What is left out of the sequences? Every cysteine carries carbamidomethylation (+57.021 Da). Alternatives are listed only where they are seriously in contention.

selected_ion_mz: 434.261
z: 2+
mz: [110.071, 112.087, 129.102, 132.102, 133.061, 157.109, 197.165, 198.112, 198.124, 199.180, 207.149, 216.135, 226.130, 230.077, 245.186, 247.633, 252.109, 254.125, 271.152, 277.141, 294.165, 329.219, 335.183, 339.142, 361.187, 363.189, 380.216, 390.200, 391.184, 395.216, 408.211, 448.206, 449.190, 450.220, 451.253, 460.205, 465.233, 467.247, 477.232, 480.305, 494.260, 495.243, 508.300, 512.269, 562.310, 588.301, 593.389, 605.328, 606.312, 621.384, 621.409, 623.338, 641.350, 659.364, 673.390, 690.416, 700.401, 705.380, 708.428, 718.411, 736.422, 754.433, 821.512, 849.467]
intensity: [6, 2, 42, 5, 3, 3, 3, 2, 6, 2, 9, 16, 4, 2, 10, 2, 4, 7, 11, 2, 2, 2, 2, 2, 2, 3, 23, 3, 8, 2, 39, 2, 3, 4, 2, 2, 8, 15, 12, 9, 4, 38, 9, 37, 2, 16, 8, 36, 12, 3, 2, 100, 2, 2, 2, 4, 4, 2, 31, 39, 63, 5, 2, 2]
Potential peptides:
#1 RNHSKIL - high
Formula: C37H66N14O10 | Intensity explained: 69% | Backbone bonds with an ion: 5 of 6 | Protein's organism: Caenorhabditis elegans | Neutral mass: 866.507 Da
Interpreted peaks:
ion	m/z
b5	623.338
b6	736.422
b6-H2O	718.411
b3	408.211
b4	495.243
b5-H2O	605.328
a6	708.428
a3	380.216
internal-SK	216.135
a4	467.247
b4-H2O	477.232
b5-NH3	606.312
b2	271.152
y2	245.186
b3-NH3	391.184
b2-NH3	254.125
imm(H)	110.071
internal-SK-H2O	198.124
y1	132.102
internal-NH	252.109
b3-H2O	390.200
imm(R-NH3)	112.087
internal-NHS	339.142
internal-SKI	329.219

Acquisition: Sample source (organism): Caenorhabditis elegans. Experimental condition: strain: syp-4::ha(ie29); gfp::cosa-1(meIs8); genotype: HA-tagged SYP-4, GFP-tagged COSA-1; material: meiotic nuclei from germline; time: young adult (48 hours after L1); medium: peptone-enriched nematode growth medium with E. coli OP50; treatment: bait: anti-HA antibody (SYP-4::HA); extract: anti-HA immunoprecipitation, in-gel digestion. The peptides result from digestion with chymotrypsin.